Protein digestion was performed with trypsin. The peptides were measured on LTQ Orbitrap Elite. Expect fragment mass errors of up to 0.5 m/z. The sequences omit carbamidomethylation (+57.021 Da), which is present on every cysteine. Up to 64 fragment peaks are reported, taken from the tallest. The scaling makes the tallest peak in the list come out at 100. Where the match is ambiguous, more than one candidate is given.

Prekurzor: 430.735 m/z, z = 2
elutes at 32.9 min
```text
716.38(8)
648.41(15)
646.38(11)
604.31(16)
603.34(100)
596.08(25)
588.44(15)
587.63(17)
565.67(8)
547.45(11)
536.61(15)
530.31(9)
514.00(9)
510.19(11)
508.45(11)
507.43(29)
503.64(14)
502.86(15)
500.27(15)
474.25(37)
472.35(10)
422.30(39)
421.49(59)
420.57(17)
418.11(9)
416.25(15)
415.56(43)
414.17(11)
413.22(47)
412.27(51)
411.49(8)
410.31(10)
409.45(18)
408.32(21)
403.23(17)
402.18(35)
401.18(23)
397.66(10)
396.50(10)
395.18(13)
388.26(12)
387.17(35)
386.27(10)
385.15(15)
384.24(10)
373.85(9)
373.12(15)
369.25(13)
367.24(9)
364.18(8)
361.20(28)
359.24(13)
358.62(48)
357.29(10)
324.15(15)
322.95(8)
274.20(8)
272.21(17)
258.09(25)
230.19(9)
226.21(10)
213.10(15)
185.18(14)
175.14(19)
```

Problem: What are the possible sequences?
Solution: SGIELWR
Probability: 99%

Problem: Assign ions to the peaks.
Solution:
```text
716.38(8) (y5)
648.41(15) (unassigned)
646.38(11) (unassigned)
604.31(16) (y4 iso1)
603.34(100) (y4)
596.08(25) (unassigned)
588.44(15) (unassigned)
587.63(17) (unassigned)
565.67(8) (unassigned)
547.45(11) (unassigned)
536.61(15) (unassigned)
530.31(9) (unassigned)
514.00(9) (unassigned)
510.19(11) (unassigned)
508.45(11) (unassigned)
507.43(29) (unassigned)
503.64(14) (unassigned)
502.86(15) (unassigned)
500.27(15) (b5)
474.25(37) (y3)
472.35(10) (unassigned)
422.30(39) (unassigned)
421.49(59) (parent-H2O^2)
420.57(17) (unassigned)
418.11(9) (unassigned)
416.25(15) (unassigned)
415.56(43) (unassigned)
414.17(11) (unassigned)
413.22(47) (unassigned)
412.27(51) (unassigned)
411.49(8) (unassigned)
410.31(10) (unassigned)
409.45(18) (unassigned)
408.32(21) (unassigned)
403.23(17) (unassigned)
402.18(35) (unassigned)
401.18(23) (unassigned)
397.66(10) (unassigned)
396.50(10) (unassigned)
395.18(13) (unassigned)
388.26(12) (b4 iso1)
387.17(35) (b4)
386.27(10) (unassigned)
385.15(15) (unassigned)
384.24(10) (unassigned)
373.85(9) (unassigned)
373.12(15) (unassigned)
369.25(13) (unassigned)
367.24(9) (unassigned)
364.18(8) (unassigned)
361.20(28) (y2)
359.24(13) (unassigned)
358.62(48) (y5^2)
357.29(10) (unassigned)
324.15(15) (unassigned)
322.95(8) (unassigned)
274.20(8) (unassigned)
272.21(17) (unassigned)
258.09(25) (b3)
230.19(9) (a3)
226.21(10) (unassigned)
213.10(15) (unassigned)
185.18(14) (unassigned)
175.14(19) (y1)
```